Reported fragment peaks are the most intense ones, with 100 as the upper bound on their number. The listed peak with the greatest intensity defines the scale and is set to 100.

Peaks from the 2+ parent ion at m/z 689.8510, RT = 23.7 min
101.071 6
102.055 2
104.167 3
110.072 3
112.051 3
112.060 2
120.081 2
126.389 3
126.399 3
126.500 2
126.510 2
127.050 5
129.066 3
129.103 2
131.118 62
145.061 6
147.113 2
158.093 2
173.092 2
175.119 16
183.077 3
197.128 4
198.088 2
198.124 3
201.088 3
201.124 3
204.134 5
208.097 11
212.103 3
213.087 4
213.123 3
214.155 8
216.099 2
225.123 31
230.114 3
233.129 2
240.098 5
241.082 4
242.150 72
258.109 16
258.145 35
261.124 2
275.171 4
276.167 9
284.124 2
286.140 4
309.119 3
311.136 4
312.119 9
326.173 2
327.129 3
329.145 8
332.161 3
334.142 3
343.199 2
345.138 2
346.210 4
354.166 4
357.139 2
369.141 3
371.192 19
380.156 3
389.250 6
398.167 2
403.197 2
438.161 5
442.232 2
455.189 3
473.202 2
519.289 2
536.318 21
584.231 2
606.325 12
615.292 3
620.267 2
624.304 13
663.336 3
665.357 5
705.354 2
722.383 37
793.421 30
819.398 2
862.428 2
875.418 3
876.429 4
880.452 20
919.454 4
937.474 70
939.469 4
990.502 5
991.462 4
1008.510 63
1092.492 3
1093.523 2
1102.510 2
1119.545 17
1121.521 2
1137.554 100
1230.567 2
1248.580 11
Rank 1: LQEAGSAGEFLTR
Confidence: 0.99
PTMs: none
Monoisotopic mass: 1377.6888 Da
Precursor mass error: -1.0 ppm
Share of listed intensity explained: 70%
Bond coverage: 11 of 12
Measured neutral mass: 1377.687 Da
Peak labels: 175.119 (y1+), 276.167 (y2+), 389.250 (y3+), 536.318 (y4+), 665.357 (y5+), 722.383 (y6+), 793.421 (y7+), 880.452 (y8+), 937.474 (y9+), 1008.510 (y10+), 1137.554 (y11+), 242.150 (b2+), 371.192 (b3+), 442.232 (b4+), 158.093 (y1-NH3+), 519.289 (y4-NH3+), 705.354 (y6-NH3+), 919.454 (y9-H2O+), 990.502 (y10-H2O+), 1119.545 (y11-H2O+), 1248.580 (y12-NH3+), 624.304 (y12-H2O++), 225.123 (b2-NH3+), 354.166 (b3-NH3+), 214.155 (a2+), 343.199 (a3+), 127.050 (internal-GS-H2O), 129.066 (internal-AG), 145.061 (internal-GS), 173.092 (internal-EA-CO), 183.077 (internal-EA-H2O), 198.088 (internal-AGS-H2O), 201.088 (internal-EA), 216.099 (internal-AGS), 230.114 (internal-QE-CO), 240.098 (internal-QE-H2O), 258.109 (internal-QE), 311.136 (internal-QEA-H2O), 329.145 (internal-QEA), 334.142 (internal-GEF), 345.138 (internal-EAGS), 101.071 (imm. Q), 102.055 (imm. E), 120.081 (imm. F)

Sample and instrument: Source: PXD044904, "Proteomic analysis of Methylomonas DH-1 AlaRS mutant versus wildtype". The sample material stems from Methylomonas sp. Recorded for this sample: strain: DH-1; material: cells; medium: nitrate mineral salts medium with 20% methane. The sample was digested using trypsin. Spectra from Q Exactive Plus, fragmentation method HCD.